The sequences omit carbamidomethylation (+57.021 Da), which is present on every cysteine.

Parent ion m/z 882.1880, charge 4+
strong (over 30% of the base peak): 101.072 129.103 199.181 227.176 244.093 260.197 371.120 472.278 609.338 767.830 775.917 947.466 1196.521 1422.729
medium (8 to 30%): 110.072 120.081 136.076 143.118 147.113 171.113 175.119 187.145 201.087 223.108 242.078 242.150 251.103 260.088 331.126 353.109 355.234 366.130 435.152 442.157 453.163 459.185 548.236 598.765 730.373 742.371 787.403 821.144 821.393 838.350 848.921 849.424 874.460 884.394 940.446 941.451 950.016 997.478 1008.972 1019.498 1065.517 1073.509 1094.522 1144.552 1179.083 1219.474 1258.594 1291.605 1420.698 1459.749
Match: LLQDSGAPDGTLNIIHGQHEAVNFICDHPDIK picked at isotope +1 [highly likely]
Modified residues: only the fixed ones
Elemental formula: C153H238N44O50S
Calculated mass: 3523.7154 Da
Explained intensity: 46%
Backbone bonds with an ion: 15 of 31
Neutral mass: 3524.723 Da (M+1 peak)
Order taken from the database: D4-A7, P8-L12, N13-I14, G17-V22, C26-D27, P29-D30
Peaks accounted for:
101.072,immonium Q
110.072,immonium H
120.081,immonium F
129.103,y1-H2O
147.113,y1
199.181,a2
227.176,b2
242.078,DSG-H2O internal
260.088,DSG internal
260.197,y2
331.126,QDS internal
355.234,b3
472.278,y4
609.338,y5
884.394,y7
940.446,y16++
947.466,y25+++
997.478,y8
1008.972,y17++
1065.517,y18++
1144.552,y9
1179.083,y20++
1258.594,y10
1420.698,y25++

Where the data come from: Source species: Homo sapiens. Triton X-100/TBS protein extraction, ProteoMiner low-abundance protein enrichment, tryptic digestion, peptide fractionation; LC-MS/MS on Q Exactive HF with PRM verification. Conditions of this sample: material: bladder tissue; method: LC-MS/MS, Q Exactive HF. The digesting enzyme was trypsin. These are HCD spectra.